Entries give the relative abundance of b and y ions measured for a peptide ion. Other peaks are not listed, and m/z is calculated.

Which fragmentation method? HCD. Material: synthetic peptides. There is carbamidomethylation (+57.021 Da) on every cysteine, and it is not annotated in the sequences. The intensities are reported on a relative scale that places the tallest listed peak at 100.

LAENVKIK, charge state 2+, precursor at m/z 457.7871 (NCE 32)
147.113 [20] y1
185.128 [63] b2
260.197 [15] y2
301.205 [3] y5(2+)
314.171 [5] b3
365.727 [5] y6(2+)
388.292 [28] y3
401.245 [25] y7(2+)
428.214 [4] b4
487.360 [13] y4
527.282 [6] b5
601.403 [40] y5
655.377 [23] b6
730.446 [99] y6
768.461 [5] b7
801.483 [100] y7

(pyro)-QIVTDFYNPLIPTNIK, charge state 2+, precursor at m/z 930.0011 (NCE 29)
147.113 [2] y1
260.197 [1] y2
324.192 [11] b3
374.240 [2] y3
425.239 [5] b4
475.287 [2] y4
540.266 [25] b5
572.340 [100] y5
685.424 [6] y6
687.335 [22] b6
850.398 [8] b7
895.561 [25] y8
964.441 [4] b8
1009.604 [11] y9
1061.494 [3] b9
1172.667 [8] y10
1319.736 [2] y11
1434.763 [2] y12

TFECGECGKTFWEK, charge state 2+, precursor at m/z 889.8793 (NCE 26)
147.113 [24] y1
249.123 [40] b2
276.155 [30] y2
378.166 [24] b3
462.235 [30] y3
595.218 [3] b5
609.303 [15] y4
621.285 [6] y10(2+)
701.300 [81] y11(2+)
710.351 [28] y5
724.261 [11] b6
752.305 [4] b12(2+)
765.821 [100] y12(2+)
816.827 [13] b13(2+)
838.446 [4] y6
839.355 [32] y13(2+)
884.291 [8] b7
895.467 [26] y7
1055.498 [41] y8
1069.408 [11] b9
1170.455 [11] b10
1184.541 [11] y9
1241.562 [38] y10
1317.524 [16] b11
1401.593 [25] y11
1503.603 [9] b12
1530.635 [16] y12

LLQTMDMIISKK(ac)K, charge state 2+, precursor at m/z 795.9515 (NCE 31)
147.113 [14] y1
227.175 [51] b2
317.218 [49] y2
355.234 [34] b3
445.313 [20] y3
456.282 [14] b4
532.345 [65] y4
568.314 [6] y9(2+)
618.838 [9] y10(2+)
645.429 [61] y5
682.867 [33] y11(2+)
739.409 [28] y12(2+)
758.513 [30] y6
833.390 [5] b7
889.554 [46] y7
1004.581 [78] y8
1135.621 [74] y9
1236.669 [100] y10
1364.728 [31] y11

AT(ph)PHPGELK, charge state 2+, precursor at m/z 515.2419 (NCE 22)
147.113 [5] y1
253.058 [24] b2
260.197 [24] y2
389.216 [100] y7(2+)
479.723 [3] y8(2+)
487.170 [13] b4
543.314 [28] y5
680.373 [3] y6
770.287 [17] b7
777.425 [36] y7
883.371 [4] b8

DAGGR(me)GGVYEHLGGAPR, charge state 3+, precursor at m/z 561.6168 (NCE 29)
175.119 [2] y1
187.071 [4] b2
272.172 [1] y2
343.209 [1] y3
354.201 [20] y7(2+)
400.230 [7] y4
418.722 [2] y8(2+)
424.206 [2] b9(2+)
457.252 [100] y5
488.728 [2] b10(2+)
500.254 [5] y9(2+)
557.257 [96] b11(2+)
570.336 [60] y6
613.799 [28] b12(2+)
642.310 [8] b13(2+)
670.821 [4] b14(2+)
684.342 [9] b8
706.339 [7] b15(2+)
707.395 [14] y7
748.889 [8] y15(2+)
836.437 [4] y8
847.406 [16] b9
976.448 [58] b10
1113.507 [4] b11

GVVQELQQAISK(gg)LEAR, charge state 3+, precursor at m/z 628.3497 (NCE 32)
157.097 [30] b2
175.119 [9] y1
246.156 [24] y2
256.166 [22] b3
365.714 [8] y5(2+)
375.199 [26] y3
384.224 [4] b4
409.230 [20] y6(2+)
465.772 [12] y7(2+)
488.283 [38] y4
501.291 [5] y8(2+)
513.267 [4] b5
565.320 [8] y9(2+)
629.349 [6] y10(2+)
685.891 [18] y11(2+)
730.421 [22] y5
750.412 [27] y12(2+)
814.442 [22] y13(2+)
817.453 [100] y6
863.976 [17] y14(2+)
930.537 [50] y7
953.505 [5] b9
1001.574 [52] y8
1129.632 [43] y9
1257.691 [16] y10
1370.775 [6] y11

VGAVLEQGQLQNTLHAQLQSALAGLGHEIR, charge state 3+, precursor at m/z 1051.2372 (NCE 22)
175.119 [19] y1
228.134 [30] b3
288.203 [12] y2
327.203 [21] b4
440.287 [24] b5
554.305 [14] y4
569.329 [33] b6
611.326 [29] y5
697.388 [33] b7
754.409 [20] b8
781.432 [57] y7
782.434 [27] y15(2+)
850.963 [26] y16(2+)
852.469 [32] y8
882.468 [19] b9
894.474 [14] b17(2+)
958.029 [22] y18(2+)
965.553 [30] y9
1015.051 [45] y19(2+)
1036.590 [52] y10
1079.080 [43] y20(2+)
1123.611 [29] b11
1135.622 [26] y21(2+)
1150.621 [22] b22(2+)
1186.140 [35] b23(2+)
1199.651 [23] y22(2+)
1228.162 [100] y23(2+)
1251.680 [13] y12
1271.193 [16] b25(2+)
1292.191 [62] y24(2+)
1356.712 [75] y25(2+)
1413.255 [47] y26(2+)
1432.754 [20] b28(2+)

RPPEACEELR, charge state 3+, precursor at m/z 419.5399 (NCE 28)
175.119 [22] y1
176.111 [7] b3(2+)
240.632 [7] b4(2+)
254.161 [42] b2
276.150 [12] b5(2+)
288.203 [42] y2
351.214 [2] b3
353.663 [24] y5(2+)
356.166 [9] b6(2+)
389.182 [4] y6(2+)
417.246 [46] y3
420.687 [2] b7(2+)
480.257 [91] b4
502.229 [3] y8(2+)
546.288 [100] y4
551.294 [64] b5
706.319 [49] y5
711.324 [11] b6
777.356 [24] y6
840.367 [3] b7
906.399 [4] y7

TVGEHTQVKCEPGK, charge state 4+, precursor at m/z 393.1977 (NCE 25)
147.113 [4] y1
201.123 [8] b2
204.134 [2] y2
301.187 [15] y3
315.832 [1] y8(3+)
359.681 [2] y6(2+)
395.201 [17] y10(3+)
438.215 [2] y11(3+)
457.222 [100] y12(3+)
490.245 [20] y13(3+)
523.769 [8] y9(2+)
590.260 [8] y5
592.298 [13] y10(2+)
656.819 [1] y11(2+)
685.330 [10] y12(2+)
718.355 [3] y6
817.424 [1] y7

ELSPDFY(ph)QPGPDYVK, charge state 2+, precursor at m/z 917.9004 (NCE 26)
147.113 [7] y1
243.134 [3] b2
246.181 [3] y2
330.166 [2] b3
409.245 [5] y3
427.219 [2] b4
621.324 [2] y5
678.346 [3] y6
753.321 [100] y12(2+)
775.398 [42] y7
796.837 [37] y13(2+)
903.457 [3] y8
1060.402 [3] b8
1146.487 [15] y9
1293.555 [9] y10
1408.582 [2] y11
1505.635 [10] y12

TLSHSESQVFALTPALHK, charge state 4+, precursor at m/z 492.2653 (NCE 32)
147.113 [15] y1
215.139 [19] b2
283.176 [22] y5(2+)
284.172 [32] y2
333.700 [5] y6(2+)
390.242 [3] y7(2+)
397.256 [11] y3
435.701 [15] b8(2+)
468.293 [12] y4
485.235 [20] b9(2+)
499.295 [4] y9(2+)
558.770 [4] b10(2+)
565.346 [100] y5
655.305 [6] b6
666.393 [31] y6
742.337 [4] b7
779.477 [20] y7
850.515 [16] y8
870.395 [40] b8
969.464 [37] b9
997.583 [5] y9
1116.532 [4] b10
1187.569 [9] b11

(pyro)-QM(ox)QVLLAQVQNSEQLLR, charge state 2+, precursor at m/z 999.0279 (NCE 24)
175.119 [27] y1
259.075 [2] b2
288.203 [11] y2
387.133 [24] b3
401.287 [11] y3
486.202 [84] b4
529.346 [9] y4
599.286 [100] b5
658.388 [5] y5
699.889 [2] y12(2+)
712.370 [62] b6
745.420 [12] y6
756.431 [6] y13(2+)
783.407 [34] b7
805.965 [1] y14(2+)
859.463 [22] y7
911.466 [4] b8
987.522 [43] y8
1010.534 [31] b9
1086.590 [35] y9
1214.649 [50] y10
1252.635 [4] b11
1285.686 [68] y11
1339.667 [4] b12
1398.770 [33] y12
1511.854 [14] y13
1709.853 [4] b15

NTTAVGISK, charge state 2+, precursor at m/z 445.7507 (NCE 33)
147.113 [38] y1
216.098 [65] b2
234.145 [100] y2
252.163 [2] y5(2+)
287.682 [1] y6(2+)
317.146 [10] b3
347.229 [16] y3
388.183 [2] b4
404.250 [91] y4
503.319 [81] y5
574.356 [57] y6
675.404 [64] y7